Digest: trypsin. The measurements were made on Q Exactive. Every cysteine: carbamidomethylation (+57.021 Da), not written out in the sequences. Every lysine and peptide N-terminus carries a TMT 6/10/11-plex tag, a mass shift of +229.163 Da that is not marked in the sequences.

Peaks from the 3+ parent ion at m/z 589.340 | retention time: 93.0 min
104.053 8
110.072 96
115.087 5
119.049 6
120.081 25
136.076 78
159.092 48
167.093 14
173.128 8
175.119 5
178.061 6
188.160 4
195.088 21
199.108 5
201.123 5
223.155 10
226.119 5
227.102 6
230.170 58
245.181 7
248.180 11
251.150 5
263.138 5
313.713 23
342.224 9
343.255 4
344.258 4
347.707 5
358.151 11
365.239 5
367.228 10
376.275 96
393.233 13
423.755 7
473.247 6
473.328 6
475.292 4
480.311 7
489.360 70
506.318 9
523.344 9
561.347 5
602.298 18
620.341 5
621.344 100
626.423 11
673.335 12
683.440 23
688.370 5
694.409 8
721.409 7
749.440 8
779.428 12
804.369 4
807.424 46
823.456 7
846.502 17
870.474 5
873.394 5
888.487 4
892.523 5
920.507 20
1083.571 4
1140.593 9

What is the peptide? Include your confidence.
1. YLDWIYGHIK (almost certain)

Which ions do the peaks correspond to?
ion	m/z
b3	621.344
imm. H	110.072
y1	376.275
imm. Y	136.076
y2	489.360
cleaved tag	230.170
imm. W	159.092
b4	807.424
y4	683.440
y3++	313.713
int(GH)	195.088
b5	920.507
y5	846.502
int(GH-CO)	167.093
b1	393.233
a4	779.428
int(YGH)	358.151
y3	626.423
int(HI-CO)	223.155
b2	506.318
y4++	342.224
b7	1140.593
y2++	245.181
y5++	423.755
int(HI)	251.150
a1	365.239
b6	1083.571